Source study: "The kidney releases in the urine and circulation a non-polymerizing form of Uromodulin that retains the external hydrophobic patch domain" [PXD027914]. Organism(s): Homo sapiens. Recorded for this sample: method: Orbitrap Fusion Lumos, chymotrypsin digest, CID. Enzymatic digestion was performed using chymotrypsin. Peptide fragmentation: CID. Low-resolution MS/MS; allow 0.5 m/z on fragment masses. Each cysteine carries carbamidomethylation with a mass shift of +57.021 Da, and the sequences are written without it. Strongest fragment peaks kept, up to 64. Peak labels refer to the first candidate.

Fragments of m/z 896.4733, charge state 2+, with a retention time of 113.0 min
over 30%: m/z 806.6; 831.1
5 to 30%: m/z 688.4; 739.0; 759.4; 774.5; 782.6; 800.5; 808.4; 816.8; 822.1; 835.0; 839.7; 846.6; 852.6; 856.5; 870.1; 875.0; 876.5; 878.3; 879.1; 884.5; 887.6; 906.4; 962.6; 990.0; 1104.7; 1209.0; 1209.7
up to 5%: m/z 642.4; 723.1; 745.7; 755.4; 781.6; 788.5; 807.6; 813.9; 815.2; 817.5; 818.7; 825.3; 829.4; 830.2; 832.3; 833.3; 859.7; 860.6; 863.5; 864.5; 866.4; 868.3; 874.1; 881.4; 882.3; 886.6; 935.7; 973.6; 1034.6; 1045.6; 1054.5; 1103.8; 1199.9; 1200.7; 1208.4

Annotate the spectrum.
y(10) 1104.7 | b(6) 688.4 | b(7) +A 759.4 | b(8) +F 906.4 | b(9) +K 1034.6 | b(14)(2+) 774.5 | b(15)(2+) +I 831.1 | a(8) 878.3

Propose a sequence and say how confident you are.
TDKEDVAFKDLDVAIL
Assignment confidence: high

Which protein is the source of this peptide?
Malate dehydrogenase, cytoplasmic (MDH1, P40925), residues 71 to 86.